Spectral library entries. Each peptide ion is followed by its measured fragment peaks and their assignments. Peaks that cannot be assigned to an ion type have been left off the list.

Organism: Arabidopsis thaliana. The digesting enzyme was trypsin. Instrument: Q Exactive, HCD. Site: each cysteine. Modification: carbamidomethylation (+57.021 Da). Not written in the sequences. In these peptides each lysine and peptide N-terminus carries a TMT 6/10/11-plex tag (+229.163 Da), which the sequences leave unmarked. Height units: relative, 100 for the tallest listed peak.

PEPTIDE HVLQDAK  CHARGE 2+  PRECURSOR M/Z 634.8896
230.170 100 tag ion
367.228 25 b_1
376.276 19 y_1
447.313 21 y_2
466.297 15 b_2
690.392 8 y_4
803.482 22 y_5
822.466 14 b_5
902.556 20 y_6
Conf.: 99%

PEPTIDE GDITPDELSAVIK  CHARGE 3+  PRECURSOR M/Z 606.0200
159.076 3 int(SA)
213.087 18 int(PD)
230.170 12 tag ion
258.144 3 int(SAV)
314.134 6 int(TPD)
342.129 33 int(PDE)
376.275 56 y_1
402.217 10 b_2
455.212 3 int(PDEL)
487.308 3 a_3
489.359 88 y_2
515.302 17 b_3
588.431 39 y_3
598.339 11 b_4-H2O
616.349 100 b_4
659.464 23 y_4
746.497 28 y_5
828.429 37 b_6
929.476 6 a_7
957.470 66 b_7
1070.557 5 b_8
1139.582 6 b_9-H2O
1157.580 3 b_9
1228.623 4 b_10
Conf.: 99%

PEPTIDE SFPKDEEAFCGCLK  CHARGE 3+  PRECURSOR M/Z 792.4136
230.170 100 tag ion
317.201 30 b_1
376.276 70 y_1
464.269 30 b_2
489.357 28 y_2
517.307 72 b_5^2+
581.832 29 b_6^2+
632.354 25 y_3-NH3
646.350 62 b_7^2+
681.873 30 b_8^2+
682.373 33 b_8^2+ 13C
706.414 51 y_4
755.406 31 b_9^2+
786.422 31 parent-H2O^3+
786.745 71 parent-NH3^3+
866.445 41 y_5
943.938 19 b_12^2+
956.487 56 y_12^2+
1013.505 24 y_6
1084.546 22 y_7
1342.629 23 y_9
Conf.: 99%